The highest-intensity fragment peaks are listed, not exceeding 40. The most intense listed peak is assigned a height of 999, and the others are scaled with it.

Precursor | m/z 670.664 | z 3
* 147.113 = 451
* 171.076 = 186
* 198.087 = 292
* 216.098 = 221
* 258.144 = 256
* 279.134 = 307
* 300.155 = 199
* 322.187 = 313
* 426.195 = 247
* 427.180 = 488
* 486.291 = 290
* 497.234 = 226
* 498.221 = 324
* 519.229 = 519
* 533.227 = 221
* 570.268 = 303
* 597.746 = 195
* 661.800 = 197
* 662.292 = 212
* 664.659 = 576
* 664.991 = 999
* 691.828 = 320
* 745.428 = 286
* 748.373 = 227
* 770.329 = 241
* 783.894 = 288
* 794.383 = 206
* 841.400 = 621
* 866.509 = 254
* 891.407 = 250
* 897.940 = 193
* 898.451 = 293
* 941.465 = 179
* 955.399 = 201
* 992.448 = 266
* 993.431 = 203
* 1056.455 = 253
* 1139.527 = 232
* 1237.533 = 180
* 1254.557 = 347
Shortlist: {"QSIDALKDWFRDEMQK": "99%"}
Theoretical neutral mass: 2008.9677 Da
Share of listed intensity explained: 61%
Bonds covered: 9 of 15
Marked peaks:
* 147.113 = 451 <y_1>
* 171.076 = 186 <unknown>
* 198.087 = 292 <b_2-H2O>
* 216.098 = 221 <b_2>
* 258.144 = 256 <y_2-NH3>
* 279.134 = 307 <unknown>
* 300.155 = 199 <int IDA>
* 322.187 = 313 <unknown>
* 426.195 = 247 <b_4-H2O>
* 427.180 = 488 <b_4-NH3>
* 486.291 = 290 <unknown>
* 497.234 = 226 <b_5-H2O>
* 498.221 = 324 <b_5-NH3>
* 519.229 = 519 <unknown>
* 533.227 = 221 <unknown>
* 570.268 = 303 <y_8++>
* 597.746 = 195 <unknown>
* 661.800 = 197 <unknown>
* 662.292 = 212 <unknown>
* 664.659 = 576 <precursor-H2O+++>
* 664.991 = 999 <precursor-NH3+++>
* 691.828 = 320 <y_10++>
* 745.428 = 286 <unknown>
* 748.373 = 227 <y_11++>
* 770.329 = 241 <unknown>
* 783.894 = 288 <y_12++>
* 794.383 = 206 <b_13-NH3++>
* 841.400 = 621 <y_13++>
* 866.509 = 254 <unknown>
* 891.407 = 250 <unknown>
* 897.940 = 193 <y_14++>
* 898.451 = 293 <unknown>
* 941.465 = 179 <y_15++>
* 955.399 = 201 <unknown>
* 992.448 = 266 <unknown>
* 993.431 = 203 <unknown>
* 1056.455 = 253 <unknown>
* 1139.527 = 232 <y_8>
* 1237.533 = 180 <y_9-NH3>
* 1254.557 = 347 <y_9>

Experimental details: This sample is of Rattus norvegicus origin. Proteins were digested with trypsin. MS/MS on Q Exactive, fragmentation by HCD.